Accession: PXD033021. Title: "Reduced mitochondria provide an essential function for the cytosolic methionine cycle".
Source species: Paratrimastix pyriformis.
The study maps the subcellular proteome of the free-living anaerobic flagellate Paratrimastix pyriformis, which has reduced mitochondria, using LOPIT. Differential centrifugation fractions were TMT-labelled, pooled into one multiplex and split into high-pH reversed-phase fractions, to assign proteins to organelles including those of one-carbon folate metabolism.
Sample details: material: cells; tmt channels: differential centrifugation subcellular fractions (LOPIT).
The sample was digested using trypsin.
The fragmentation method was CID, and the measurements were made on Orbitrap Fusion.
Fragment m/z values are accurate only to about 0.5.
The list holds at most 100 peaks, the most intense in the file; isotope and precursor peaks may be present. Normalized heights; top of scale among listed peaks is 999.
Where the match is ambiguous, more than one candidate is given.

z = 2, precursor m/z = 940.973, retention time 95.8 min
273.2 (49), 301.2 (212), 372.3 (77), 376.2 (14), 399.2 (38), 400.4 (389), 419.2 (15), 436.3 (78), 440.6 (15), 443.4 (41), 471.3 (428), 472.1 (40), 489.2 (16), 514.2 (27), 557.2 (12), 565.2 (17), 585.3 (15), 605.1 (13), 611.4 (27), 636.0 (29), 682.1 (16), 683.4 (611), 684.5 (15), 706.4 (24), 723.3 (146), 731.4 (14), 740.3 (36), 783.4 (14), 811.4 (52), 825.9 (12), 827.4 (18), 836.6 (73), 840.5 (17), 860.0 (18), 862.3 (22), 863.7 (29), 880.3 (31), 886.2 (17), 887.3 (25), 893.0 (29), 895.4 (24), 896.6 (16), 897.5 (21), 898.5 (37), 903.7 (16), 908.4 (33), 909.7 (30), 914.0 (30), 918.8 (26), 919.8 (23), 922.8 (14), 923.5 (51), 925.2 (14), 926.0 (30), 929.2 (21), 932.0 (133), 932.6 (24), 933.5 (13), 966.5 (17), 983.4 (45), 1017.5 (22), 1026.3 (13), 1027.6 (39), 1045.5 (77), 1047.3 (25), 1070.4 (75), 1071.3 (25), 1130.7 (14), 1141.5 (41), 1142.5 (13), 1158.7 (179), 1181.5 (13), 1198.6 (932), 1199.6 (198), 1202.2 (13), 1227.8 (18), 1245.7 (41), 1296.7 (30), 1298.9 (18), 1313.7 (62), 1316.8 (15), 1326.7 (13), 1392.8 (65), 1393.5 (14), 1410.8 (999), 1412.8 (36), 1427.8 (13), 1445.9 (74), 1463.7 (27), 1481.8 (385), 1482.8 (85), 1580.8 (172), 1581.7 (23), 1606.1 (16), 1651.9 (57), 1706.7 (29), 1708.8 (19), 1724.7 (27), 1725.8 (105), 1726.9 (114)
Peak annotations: y3 at 436.3, y6 at 723.3, y7 at 836.6, y8 at 983.4, y10 at 1141.5, y11 at 1198.6, y12 at 1313.7, y13 at 1410.8, y14 at 1481.8, y15 at 1580.8, b1 at 301.2, b2 at 400.4, b3 at 471.3, b5 at 683.4, b6 at 740.3, b7 at 811.4, b8 at 898.5, b9 at 1045.5, b10 at 1158.7, b11 at 1245.7, b13 at 1445.9, b15 at 1706.7, y12-NH3 at 1296.7, y13-H2O at 1392.8, y14-H2O at 1463.7, b9-H2O at 1027.6, a1 at 273.2, a2 at 372.3, a3 at 443.4, parent-H2O^2+ at 932.0, b5 13C at 684.5, y10 13C at 1142.5, y11 13C at 1199.6, y14 13C at 1482.8, y15 13C at 1581.7
Plausible peptides:
1) [TMT6plex]-AVAPDGASFISAEC[Carbamidomethyl]TR (0.99)
Modified residues: a TMT 6/10/11-plex tag on the N-terminus and carbamidomethylation on C14 | Backbone bonds with an ion: 13 of 15 | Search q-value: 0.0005 | Source protein: U3 small nucleolar RNA-associated protein 5 (PAPYR_4432, A0ABQ8UPP3) | Cleavage: one end was not made by the enzyme | Stretches of unproven order: A12-E13, C14-T15